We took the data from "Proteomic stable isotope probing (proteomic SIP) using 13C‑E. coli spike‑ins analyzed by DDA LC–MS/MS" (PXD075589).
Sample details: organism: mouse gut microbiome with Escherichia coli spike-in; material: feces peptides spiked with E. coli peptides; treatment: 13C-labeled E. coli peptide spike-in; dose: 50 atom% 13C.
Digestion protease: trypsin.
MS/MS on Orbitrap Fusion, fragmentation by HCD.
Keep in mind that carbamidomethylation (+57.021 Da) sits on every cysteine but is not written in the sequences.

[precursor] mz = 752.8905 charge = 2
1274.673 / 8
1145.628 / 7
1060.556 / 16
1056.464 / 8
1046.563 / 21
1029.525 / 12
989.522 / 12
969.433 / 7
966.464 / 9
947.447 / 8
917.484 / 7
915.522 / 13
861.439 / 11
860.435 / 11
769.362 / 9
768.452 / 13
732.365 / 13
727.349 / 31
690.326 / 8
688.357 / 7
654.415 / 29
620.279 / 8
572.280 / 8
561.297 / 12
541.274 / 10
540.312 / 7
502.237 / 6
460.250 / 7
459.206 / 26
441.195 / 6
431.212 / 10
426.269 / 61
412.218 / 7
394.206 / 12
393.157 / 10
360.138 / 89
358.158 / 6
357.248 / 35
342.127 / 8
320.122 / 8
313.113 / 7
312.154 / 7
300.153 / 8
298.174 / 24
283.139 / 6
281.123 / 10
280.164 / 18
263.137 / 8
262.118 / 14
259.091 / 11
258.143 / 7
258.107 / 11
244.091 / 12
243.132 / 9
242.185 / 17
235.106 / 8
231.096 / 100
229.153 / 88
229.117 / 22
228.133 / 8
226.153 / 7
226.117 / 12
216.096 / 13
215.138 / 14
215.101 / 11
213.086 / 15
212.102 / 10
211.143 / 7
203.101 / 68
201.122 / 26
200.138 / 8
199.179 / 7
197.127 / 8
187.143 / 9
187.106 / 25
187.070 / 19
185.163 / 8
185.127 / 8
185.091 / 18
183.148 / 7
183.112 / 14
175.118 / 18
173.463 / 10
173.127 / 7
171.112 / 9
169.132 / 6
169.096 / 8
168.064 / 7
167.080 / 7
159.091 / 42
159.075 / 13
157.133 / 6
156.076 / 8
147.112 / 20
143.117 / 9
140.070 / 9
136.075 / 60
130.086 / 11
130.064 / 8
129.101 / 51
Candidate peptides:
1. TEEVMFNPSLKPL (confidence 99%)
Modified residues: none
Chemical formula: C68H109N15O21S
Calculated monoisotopic mass: 1503.7643 Da
Precursor error: +1.4 ppm
Backbone bonds with an ion: 8 of 12
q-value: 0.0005
Neutral mass: 1503.766 Da
Peptide ends: one end was not made by the enzyme
Matched peaks: 203.101 a2+; 211.143 y2-H2O+; 213.086 b2-H2O+; 229.153 y2+; 231.096 b2+; 280.164 internal PSL-H2O; 298.174 internal PSL; 342.127 b3-H2O+; 357.248 y3+; 358.158 internal EEV; 360.138 b3+; 393.157 internal MFN; 412.218 internal NPSL; 426.269 internal PSLK; 431.212 a4+; 441.195 b4-H2O+; 459.206 b4+; 654.415 y6+; 768.452 y7+; 915.522 y8+; 1046.563 y9+; 1145.628 y10+; 1274.673 y11+